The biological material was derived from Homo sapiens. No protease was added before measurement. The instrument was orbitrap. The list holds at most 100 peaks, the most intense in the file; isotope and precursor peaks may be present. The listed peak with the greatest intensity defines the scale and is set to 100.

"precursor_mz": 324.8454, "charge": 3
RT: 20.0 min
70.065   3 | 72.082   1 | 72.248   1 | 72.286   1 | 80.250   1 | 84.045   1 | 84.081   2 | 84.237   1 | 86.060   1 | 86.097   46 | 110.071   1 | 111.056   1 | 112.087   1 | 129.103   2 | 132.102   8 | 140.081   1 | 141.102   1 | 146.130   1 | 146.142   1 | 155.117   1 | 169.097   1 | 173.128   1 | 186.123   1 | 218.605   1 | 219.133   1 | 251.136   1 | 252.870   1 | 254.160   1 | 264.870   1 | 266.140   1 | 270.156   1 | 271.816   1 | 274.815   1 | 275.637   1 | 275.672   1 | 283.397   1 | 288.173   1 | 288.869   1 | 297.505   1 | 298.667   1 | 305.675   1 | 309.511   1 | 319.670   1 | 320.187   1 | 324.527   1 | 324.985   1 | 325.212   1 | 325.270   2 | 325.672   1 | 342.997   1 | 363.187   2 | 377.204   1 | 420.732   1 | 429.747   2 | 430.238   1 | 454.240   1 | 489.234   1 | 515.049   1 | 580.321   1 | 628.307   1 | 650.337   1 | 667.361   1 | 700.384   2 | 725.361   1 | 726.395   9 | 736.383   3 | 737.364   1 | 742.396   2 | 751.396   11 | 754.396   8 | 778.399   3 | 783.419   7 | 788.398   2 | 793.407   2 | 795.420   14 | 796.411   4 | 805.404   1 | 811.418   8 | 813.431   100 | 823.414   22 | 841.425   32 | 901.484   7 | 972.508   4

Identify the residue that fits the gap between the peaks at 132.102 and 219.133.
The distance between the peaks is 87.031, which fits the residue mass of serine (S), 87.032.

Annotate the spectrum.
132.102 = y1, 219.133 = y2, 363.187 = y4, 901.484 = y8, 169.097 = b2, 454.240 = b4, 305.675 = b5++, 667.361 = b6, 754.396 = b7, 841.425 = b8, 650.337 = b6-NH3, 736.383 = b7-H2O, 737.364 = b7-NH3, 823.414 = b8-H2O, 141.102 = a2, 726.395 = a7, 813.431 = a8, 254.160 = int(PR), 70.065 = imm P, 84.045 = imm E-H2O, 86.097 = imm L/I, 112.087 = imm R-NH3

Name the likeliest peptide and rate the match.
  APRERGSSL (confident, 99%)

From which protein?
Brefeldin A-inhibited guanine nucleotide-exchange protein 2 (ARFGEF2, Q9Y6D5), residues 270 to 278.

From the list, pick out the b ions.
b2, b4, b5, b6, b7 and b8.

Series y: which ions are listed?
y1, y2, y4 and y8.